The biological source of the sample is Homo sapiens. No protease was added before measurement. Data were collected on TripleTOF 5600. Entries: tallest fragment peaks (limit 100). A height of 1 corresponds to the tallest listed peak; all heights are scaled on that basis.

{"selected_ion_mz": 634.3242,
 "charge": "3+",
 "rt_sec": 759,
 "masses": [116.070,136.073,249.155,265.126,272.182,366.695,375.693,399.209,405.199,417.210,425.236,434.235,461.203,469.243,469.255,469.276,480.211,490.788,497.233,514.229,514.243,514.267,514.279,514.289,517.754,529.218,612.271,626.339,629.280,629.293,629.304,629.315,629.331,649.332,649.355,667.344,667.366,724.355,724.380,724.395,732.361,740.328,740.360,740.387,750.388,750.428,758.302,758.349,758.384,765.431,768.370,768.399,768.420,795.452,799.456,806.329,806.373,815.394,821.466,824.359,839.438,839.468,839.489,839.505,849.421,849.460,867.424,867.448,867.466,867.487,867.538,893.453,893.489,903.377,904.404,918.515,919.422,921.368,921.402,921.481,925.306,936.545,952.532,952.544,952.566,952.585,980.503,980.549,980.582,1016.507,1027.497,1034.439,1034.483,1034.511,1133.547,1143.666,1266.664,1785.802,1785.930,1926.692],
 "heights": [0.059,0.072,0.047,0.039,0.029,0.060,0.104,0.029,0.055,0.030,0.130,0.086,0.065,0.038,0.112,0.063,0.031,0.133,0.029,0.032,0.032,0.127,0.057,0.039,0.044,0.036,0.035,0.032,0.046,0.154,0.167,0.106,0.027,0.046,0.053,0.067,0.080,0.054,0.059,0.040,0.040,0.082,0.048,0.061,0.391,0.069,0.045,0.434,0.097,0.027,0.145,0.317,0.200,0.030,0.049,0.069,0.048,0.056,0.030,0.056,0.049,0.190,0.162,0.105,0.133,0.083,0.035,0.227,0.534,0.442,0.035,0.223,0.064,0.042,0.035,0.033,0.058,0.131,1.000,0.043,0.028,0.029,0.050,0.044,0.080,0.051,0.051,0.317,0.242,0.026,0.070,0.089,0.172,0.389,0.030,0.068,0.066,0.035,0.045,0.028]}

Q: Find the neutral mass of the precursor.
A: The m/z less the proton mass (1.00728), all multiplied by 3, is 1899.951 Da.

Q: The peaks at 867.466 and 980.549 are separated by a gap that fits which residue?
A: The spacing of 113.083 matches leucine or isoleucine (L/I), whose residue mass is 113.084.

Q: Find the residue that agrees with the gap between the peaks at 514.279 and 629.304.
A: The gap is 115.025, which matches aspartate (D), residue mass 115.027.

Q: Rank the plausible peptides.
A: RPGSAPTTVIYEDNQRP
Conf.: 99%
Other contenders: none

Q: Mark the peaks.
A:
  116.070 y1
  272.182 y2
  514.279 y4
  629.304 y5
  758.349 y6
  921.402 y7
  461.203 y7 2+
  1034.483 y8
  517.754 y8 2+
  1133.547 y9
  469.255 b5
  667.344 b7
  768.399 b8
  867.466 b9
  434.235 b9 2+
  980.549 b10
  490.788 b10 2+
  815.394 b15 2+
  1785.930 b16
  893.453 b16 2+
  497.233 y4-NH3
  612.271 y5-NH3
  740.328 y6-H2O
  903.377 y7-H2O
  904.404 y7-NH3
  1016.507 y8-H2O
  649.332 b7-H2O
  750.388 b8-H2O
  375.693 b8-H2O 2+
  849.460 b9-H2O
  425.236 b9-H2O 2+
  806.373 b15-H2O 2+
  839.468 a9
  952.566 a10
  399.209 int NQR
  514.229 int DNQR
  136.073 Imm-Y